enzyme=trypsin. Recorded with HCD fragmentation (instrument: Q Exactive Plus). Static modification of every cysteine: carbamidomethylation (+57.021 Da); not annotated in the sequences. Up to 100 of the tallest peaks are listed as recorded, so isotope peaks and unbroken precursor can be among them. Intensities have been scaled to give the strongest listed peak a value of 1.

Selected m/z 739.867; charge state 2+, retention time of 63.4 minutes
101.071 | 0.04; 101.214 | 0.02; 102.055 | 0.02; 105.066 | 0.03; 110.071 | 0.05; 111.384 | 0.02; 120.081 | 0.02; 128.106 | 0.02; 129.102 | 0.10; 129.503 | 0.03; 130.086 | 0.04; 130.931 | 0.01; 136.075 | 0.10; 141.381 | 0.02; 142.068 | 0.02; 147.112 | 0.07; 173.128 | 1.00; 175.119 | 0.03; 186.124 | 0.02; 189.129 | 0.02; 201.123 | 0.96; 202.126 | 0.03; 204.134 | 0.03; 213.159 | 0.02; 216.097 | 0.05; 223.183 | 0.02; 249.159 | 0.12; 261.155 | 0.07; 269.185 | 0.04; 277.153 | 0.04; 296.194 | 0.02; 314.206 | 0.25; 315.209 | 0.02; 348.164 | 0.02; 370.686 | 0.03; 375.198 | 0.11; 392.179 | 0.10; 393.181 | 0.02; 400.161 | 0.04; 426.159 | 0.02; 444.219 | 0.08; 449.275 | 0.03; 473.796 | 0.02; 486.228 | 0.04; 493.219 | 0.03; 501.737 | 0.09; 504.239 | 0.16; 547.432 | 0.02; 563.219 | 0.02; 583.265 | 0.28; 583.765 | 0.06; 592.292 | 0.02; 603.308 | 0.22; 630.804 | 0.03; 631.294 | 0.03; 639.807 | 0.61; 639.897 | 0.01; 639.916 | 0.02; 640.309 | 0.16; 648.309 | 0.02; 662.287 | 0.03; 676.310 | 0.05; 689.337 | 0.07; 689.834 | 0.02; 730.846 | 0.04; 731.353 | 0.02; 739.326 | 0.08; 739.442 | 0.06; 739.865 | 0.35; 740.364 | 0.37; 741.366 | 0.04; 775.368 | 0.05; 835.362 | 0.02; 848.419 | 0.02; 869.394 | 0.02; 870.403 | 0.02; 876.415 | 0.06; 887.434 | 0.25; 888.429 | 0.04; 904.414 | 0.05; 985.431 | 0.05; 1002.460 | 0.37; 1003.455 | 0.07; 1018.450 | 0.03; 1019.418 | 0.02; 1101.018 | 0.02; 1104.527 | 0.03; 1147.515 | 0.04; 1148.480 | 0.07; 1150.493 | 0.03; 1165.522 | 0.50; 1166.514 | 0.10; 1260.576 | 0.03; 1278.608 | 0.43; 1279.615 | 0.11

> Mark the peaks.
- y1, 147.112
- y2, 204.134
- y3, 261.155
- y4, 375.198
- y5, 504.239
- y6, 603.308
- y7 2+, 370.686
- y8, 887.434
- y8 2+, 444.219
- y9, 1002.460
- y9 2+, 501.737
- y10, 1165.522
- y10 2+, 583.265
- y11, 1278.608
- y11 2+, 639.807
- y12 2+, 689.337
- b2, 201.123
- b3, 314.206
- b5, 592.292
- b7, 876.415
- b9, 1104.527
- y1-H2O, 129.102
- y1-NH3, 130.086
- y2-H2O, 186.124
- y5-H2O, 486.228
- y8-NH3, 870.403
- y9-NH3, 985.431
- y9-NH3 2+, 493.219
- y10-H2O, 1147.515
- y11-H2O 2+, 630.804
- y11-NH3 2+, 631.294
- b3-H2O, 296.194
- a2, 173.128
- parent 2+, 739.865
- VL internal, 213.159
- LY-CO internal, 249.159
- LY internal, 277.153
- LYD internal, 392.179
- DFH internal, 400.161
- YDFH internal, 563.219
- immonium E, 102.055
- immonium H, 110.071
- immonium F, 120.081
- immonium Y, 136.075
- b2 M+1, 202.126
- b3 M+1, 315.209
- LYD internal M+1, 393.181
- y10 2+ M+1, 583.765
- y11 2+ M+1, 640.309
- y12 2+ M+1, 689.834
- parent 2+ M+1, 740.364
- y9 M+1, 1003.455
- y11 M+1, 1279.615

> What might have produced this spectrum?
{"TVLYDFHVENGGK": "99%"}